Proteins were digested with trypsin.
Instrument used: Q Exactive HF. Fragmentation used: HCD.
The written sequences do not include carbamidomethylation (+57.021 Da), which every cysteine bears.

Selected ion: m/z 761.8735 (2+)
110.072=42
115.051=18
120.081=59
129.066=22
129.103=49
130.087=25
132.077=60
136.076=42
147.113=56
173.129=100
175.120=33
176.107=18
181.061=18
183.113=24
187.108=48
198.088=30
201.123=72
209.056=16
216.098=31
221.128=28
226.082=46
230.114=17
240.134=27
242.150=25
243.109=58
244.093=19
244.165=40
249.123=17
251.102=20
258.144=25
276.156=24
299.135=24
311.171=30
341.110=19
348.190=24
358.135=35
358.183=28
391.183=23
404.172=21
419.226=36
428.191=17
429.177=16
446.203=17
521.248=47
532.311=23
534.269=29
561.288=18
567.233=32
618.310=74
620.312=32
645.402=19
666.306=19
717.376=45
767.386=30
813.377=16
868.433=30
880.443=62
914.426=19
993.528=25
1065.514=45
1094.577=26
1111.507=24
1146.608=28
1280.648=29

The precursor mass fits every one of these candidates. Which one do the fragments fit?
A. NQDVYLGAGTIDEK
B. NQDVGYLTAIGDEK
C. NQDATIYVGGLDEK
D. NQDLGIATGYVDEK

Option C. Matching the b and y ions to the spectrum gives 6 for A, 7 for B, 13 for C and 6 for D.

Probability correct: 0.99
Explained peaks: 129.103 (y1-H2O), 130.087 (y1-NH3), 136.076 (imm(Y)), 147.113 (y1), 226.082 (b2-NH3), 243.109 (b2), 258.144 (y2-H2O), 276.156 (y2), 341.110 (b3-NH3), 358.135 (b3), 391.183 (y3), 429.177 (b4), 561.288 (y5), 618.310 (y6), 717.376 (y7), 880.443 (y8), 993.528 (y9), 1094.577 (y10), 1280.648 (y12)